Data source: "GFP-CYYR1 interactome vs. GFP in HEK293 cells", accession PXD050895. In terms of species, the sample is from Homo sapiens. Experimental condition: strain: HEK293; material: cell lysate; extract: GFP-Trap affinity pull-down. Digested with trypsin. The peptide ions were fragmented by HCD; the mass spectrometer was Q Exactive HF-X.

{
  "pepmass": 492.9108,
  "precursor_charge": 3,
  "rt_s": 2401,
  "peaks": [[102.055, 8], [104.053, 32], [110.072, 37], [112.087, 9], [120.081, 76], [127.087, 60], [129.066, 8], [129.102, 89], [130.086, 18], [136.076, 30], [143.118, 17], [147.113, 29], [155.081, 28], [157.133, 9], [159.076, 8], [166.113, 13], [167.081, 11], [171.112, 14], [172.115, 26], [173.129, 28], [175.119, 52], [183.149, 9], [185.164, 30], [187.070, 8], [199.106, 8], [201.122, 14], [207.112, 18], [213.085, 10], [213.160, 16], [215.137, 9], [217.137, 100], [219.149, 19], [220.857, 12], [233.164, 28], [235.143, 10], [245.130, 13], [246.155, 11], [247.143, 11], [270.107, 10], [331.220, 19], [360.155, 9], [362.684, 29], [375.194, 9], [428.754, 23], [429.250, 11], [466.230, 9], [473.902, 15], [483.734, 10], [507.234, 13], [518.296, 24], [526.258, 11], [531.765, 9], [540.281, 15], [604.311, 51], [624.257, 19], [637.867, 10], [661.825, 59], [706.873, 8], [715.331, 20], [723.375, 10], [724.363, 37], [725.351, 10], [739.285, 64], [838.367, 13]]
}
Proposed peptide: GPDGAQLSSAFDRR - 90%
PTMs: none; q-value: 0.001; Source protein: Regulator of telomere elongation helicase 1 (RTEL1, Q9NZ71); Species: Homo sapiens; Measured neutral mass: 1475.711 Da
Matched peaks:
112.087	Imm-R-NH3
120.081	Imm-F
127.087	a2
155.081	b2
166.113	y2^2
175.119	y1
270.107	b3
331.220	y2
473.902	y13^3
531.765	y9-NH3^2
540.281	y9^2
604.311	y11^2
661.825	y12^2